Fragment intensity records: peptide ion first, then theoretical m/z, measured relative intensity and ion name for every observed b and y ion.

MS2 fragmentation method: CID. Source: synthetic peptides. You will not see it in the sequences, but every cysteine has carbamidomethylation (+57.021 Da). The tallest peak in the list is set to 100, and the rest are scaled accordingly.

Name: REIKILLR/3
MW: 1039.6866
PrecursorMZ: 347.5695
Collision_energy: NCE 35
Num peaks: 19
175.119 7 y1
200.121 3 b3^2+
201.147 3 y3^2+
257.689 43 y4^2+
264.169 7 b4^2+
286.151 64 b2
288.203 46 y2
320.711 58 b5^2+
321.737 7 y5^2+
377.253 6 b6^2+
378.279 84 y6^2+
399.235 41 b3
401.287 100 y3
433.795 4 b7^2+
442.800 4 y7^2+
514.371 59 y4
527.330 74 b4
640.414 1 b5
642.466 3 y5

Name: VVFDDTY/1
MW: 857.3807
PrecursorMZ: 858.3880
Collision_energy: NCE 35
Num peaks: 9
283.129 2 y2
346.213 2 b3
398.156 1 y3
461.239 20 b4
513.183 6 y4
576.266 35 b5
660.251 58 y5
677.314 100 b6
759.320 3 y6

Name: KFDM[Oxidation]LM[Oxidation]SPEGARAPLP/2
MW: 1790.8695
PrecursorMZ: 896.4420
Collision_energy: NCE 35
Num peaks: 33
326.207 2 y3
391.198 12 b3
397.245 4 y4
538.233 1 b4
553.346 12 y5
556.244 2 b9^2+
571.287 1 y11^2+
620.273 2 b11^2+
624.383 6 y6
651.317 6 b5
681.404 32 y7
698.323 5 b12^2+
701.347 8 y13^2+
733.842 8 b13^2+
758.860 2 y14^2+
782.368 9 b14^2+
798.352 14 b6
810.447 6 y8
832.395 100 y15^2+
838.910 95 b15^2+
885.384 5 b7
907.500 31 y9
994.532 26 y10
1111.480 14 b9
1141.567 11 y11
1168.501 2 b10
1239.538 4 b11
1254.651 5 y12
1395.640 2 b12
1401.687 18 y13
1466.677 8 b13
1516.713 5 y14
1663.782 2 y15

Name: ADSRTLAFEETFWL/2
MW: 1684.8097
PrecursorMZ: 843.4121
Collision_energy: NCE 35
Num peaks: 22
318.181 20 y2
430.204 4 b4
465.250 5 y3
531.252 2 b5
566.297 11 y4
611.291 7 b11^2+
644.336 11 b6
684.825 25 b12^2+
695.340 27 y5
706.864 4 y11^2+
715.373 21 b7
750.380 9 y12^2+
777.865 100 b13^2+
807.894 7 y13^2+
824.383 14 y6
862.442 23 b8
971.451 11 y7
991.484 20 b9
1042.488 5 y8
1120.527 16 b10
1221.575 14 b11
1368.643 64 b12

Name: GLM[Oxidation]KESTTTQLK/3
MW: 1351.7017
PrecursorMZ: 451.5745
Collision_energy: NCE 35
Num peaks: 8
171.113 9 b2
295.679 9 y5^2+
382.186 13 b7^2+
432.710 13 b8^2+
489.303 22 y4
518.288 17 y9^2+
590.351 30 y5
591.805 100 y10^2+

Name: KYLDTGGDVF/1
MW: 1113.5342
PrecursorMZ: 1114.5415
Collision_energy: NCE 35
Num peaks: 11
405.250 3 b3
520.277 21 b4
595.272 3 y6
621.324 6 b5
678.346 4 b6
710.299 2 y7
735.367 7 b7
823.383 4 y8
850.394 74 b8
949.463 100 b9
986.447 5 y9